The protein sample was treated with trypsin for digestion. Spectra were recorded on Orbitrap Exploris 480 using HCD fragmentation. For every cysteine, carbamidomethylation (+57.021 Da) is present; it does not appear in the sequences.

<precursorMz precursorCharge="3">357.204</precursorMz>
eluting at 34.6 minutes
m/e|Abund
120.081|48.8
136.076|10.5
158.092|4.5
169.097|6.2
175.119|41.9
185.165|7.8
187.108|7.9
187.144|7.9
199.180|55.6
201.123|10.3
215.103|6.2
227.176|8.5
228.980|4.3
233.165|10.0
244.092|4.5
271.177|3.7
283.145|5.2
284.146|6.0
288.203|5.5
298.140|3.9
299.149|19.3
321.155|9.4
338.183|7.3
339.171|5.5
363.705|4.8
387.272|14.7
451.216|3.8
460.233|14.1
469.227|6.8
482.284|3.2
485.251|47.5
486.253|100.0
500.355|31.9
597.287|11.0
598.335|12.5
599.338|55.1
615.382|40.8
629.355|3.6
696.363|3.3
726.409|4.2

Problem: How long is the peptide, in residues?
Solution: The peptide is 9 residues long.

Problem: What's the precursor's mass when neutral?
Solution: 1068.590 Da, obtained as 3 × (m/z − 1.00728).

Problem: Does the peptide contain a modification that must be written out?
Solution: No, none.

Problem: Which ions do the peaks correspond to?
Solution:
y1+ +R 175.119
y4+ +GPM 460.233
y5+ +H 597.287
y5++ 299.149
y6+ +V 696.363
y1-NH3+ 158.092
a2+ 233.165
Imm-F 120.081

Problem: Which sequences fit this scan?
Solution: FILVHGPMR [0.99]

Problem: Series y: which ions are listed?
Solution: y1, y4, y5 and y6.

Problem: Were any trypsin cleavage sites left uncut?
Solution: No, none.

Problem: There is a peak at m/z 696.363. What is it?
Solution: You are looking at y6+ at m/z 696.363, which corresponds to the last 6 residues (VHGPMR), charge 1+.